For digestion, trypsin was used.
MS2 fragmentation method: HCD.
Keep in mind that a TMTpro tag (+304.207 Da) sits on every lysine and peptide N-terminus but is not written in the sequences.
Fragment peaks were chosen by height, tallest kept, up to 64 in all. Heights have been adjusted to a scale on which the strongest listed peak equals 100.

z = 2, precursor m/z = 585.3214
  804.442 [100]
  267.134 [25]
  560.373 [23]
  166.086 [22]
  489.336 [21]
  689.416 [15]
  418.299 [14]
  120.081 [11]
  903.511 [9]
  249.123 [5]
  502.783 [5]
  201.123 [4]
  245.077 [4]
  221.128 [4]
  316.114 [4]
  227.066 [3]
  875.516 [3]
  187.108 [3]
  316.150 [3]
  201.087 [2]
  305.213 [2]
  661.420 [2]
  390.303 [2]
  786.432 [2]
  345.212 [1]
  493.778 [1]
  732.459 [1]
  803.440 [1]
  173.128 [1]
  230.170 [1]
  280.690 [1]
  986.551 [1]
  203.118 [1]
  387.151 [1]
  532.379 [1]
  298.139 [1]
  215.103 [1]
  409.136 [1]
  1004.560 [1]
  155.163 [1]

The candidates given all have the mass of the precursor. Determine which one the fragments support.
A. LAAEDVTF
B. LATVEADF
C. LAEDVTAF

A, which is LAAEDVTF.

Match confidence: very high, 99%
Peaks accounted for:
166.086,y1
267.134,y2
418.299,b1
489.336,b2
560.373,b3
689.416,b4
804.442,b5
903.511,b6
1004.560,b7
249.123,y2-H2O
786.432,b5-H2O
986.551,b7-H2O
390.303,a1
532.379,a3
661.420,a4
875.516,a6
173.128,VT-CO internal
187.108,DV-CO internal
201.087,AE internal
201.123,VT internal
215.103,DV internal
227.066,ED-H2O internal
245.077,ED internal
298.139,DVT-H2O internal
316.114,AED internal
316.150,DVT internal
387.151,AAED internal
120.081,imm(F)
305.213,tag ion